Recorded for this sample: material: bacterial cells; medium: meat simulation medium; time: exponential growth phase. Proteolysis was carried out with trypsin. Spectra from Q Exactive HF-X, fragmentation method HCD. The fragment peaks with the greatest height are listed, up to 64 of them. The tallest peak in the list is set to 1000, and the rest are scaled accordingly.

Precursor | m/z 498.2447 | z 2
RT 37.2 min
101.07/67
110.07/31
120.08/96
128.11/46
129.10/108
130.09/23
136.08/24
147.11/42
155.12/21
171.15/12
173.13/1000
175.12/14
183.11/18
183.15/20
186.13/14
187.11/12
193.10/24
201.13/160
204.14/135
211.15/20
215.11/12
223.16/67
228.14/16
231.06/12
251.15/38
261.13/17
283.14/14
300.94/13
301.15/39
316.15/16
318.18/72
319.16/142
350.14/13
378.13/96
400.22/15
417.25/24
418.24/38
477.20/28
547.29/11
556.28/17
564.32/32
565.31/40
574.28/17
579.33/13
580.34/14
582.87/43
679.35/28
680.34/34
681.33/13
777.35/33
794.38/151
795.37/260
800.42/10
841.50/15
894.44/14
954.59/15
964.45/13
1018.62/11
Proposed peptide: TVDDFVN[+0.9840]GK (0.95)
Mods: deamidation on N7
Theoretical neutral mass: 994.4607 Da
Mass error: +14.2 ppm
Share of listed intensity explained: 70%
Species: Leuconostoc gelidum
Observed mass: 994.475 Da
Peak identities:
ion	m/z
a2	173.13
y7	795.37
b2	201.13
y3	319.16
y2	204.14
y1-H2O	129.10
internal DDF	378.13
imm. F	120.08
y1	147.11
y5	565.31
y3-H2O	301.15
y4	418.24
y7-H2O	777.35
internal VDDF	477.20
y1-NH3	130.09
b2-H2O	183.11
b3	316.15
y4-H2O	400.22
y2-H2O	186.13
y8	894.44
internal DD	231.06
internal VD	215.11
y2-NH3	187.11